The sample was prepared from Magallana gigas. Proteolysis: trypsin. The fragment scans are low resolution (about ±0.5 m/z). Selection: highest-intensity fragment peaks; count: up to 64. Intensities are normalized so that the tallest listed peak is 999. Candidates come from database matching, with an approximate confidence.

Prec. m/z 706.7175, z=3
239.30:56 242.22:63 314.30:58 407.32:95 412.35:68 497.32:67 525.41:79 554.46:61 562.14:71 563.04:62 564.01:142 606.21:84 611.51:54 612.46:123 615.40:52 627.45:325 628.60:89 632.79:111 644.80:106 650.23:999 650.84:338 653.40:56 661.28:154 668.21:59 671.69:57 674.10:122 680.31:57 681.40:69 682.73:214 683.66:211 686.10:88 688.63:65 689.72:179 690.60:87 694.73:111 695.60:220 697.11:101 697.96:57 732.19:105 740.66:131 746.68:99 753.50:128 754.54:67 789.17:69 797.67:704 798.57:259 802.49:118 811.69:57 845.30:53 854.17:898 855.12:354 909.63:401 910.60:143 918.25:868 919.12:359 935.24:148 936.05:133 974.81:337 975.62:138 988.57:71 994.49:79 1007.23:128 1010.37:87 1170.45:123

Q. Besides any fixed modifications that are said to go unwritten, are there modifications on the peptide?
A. No modification to report.

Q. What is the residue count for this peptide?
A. Its length is 19 residues.

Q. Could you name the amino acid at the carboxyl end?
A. R = arginine.

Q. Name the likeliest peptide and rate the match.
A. VAIQLNDTHPSMAIPELLR - 0.99

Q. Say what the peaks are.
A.
  314.30 y5++
  412.35 b4+
  525.41 b5+
  564.01 y10++
  611.51 a6+
  612.46 y16+++
  627.45 y5+
  628.60 y5+ isotope
  632.79 y11++
  650.23 y17+++
  674.10 y12-H2O++ or y18+++
  682.73 y12++
  689.72 b13++
  740.66 y6+ or y13++
  746.68 b14++
  797.67 y14++
  811.69 y7+
  854.17 y15++
  918.25 y16++
  974.81 y17++
  1010.37 y18++